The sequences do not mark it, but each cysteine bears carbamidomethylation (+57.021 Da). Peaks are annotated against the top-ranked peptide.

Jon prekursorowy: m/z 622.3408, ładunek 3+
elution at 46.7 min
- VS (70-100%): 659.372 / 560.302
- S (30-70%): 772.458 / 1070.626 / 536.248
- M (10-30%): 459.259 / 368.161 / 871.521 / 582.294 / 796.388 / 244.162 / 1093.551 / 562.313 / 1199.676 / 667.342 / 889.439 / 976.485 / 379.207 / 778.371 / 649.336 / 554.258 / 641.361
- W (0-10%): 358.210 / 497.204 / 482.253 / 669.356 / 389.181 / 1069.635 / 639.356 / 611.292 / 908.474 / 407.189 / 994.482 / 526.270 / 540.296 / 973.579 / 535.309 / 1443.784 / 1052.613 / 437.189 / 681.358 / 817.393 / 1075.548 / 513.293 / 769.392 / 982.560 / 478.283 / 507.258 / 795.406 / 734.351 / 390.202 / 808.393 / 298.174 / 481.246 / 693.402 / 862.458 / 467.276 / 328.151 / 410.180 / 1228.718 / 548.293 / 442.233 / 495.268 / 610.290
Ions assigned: y(2) = 244.162 | y(3) = 358.210 | y(4) = 459.259 | y(5) = 560.302 | y(6) = 659.372 | y(7) = 772.458 | y(8) = 871.521 | y(10) = 1069.635 | y(10)^2 = 535.309 | b(4) = 407.189 | b(5) = 554.258 | b(6) = 667.342 | b(7) = 796.388 | b(9) = 994.482 | b(10) = 1093.551 | y(4)-NH3 = 442.233 | y(6)-H2O = 641.361 | y(9)-NH3^2 = 478.283 | y(10)-NH3 = 1052.613 | b(4)-H2O = 389.181 | b(5)-H2O = 536.248 | b(6)-H2O = 649.336 | b(7)-H2O = 778.371 | b(9)-H2O = 976.485 | b(10)-H2O = 1075.548 | int(PTV) = 298.174 | int(EPT) = 328.151 | int(GYF) = 368.161 | int(FIE) = 390.202 | int(GYFI) = 481.246
Possible identities:
  SVGYFIEPTVIVTTNPK (near certain)
Chemical formula: C87H137N19O26
Theoretical neutral mass: 1863.9982 Da
Precursor error: +1.3 ppm
Matched intensity: 65%
Bond coverage: 11 of 16
Order not fixed by the main ion series: S1-Y4, P8-T9, P16-K17

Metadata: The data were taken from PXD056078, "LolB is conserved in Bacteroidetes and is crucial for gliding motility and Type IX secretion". Species sampled: Flavobacterium johnsoniae. Digestion of the proteins employed trypsin. The mass spectrometer was timsTOF Pro.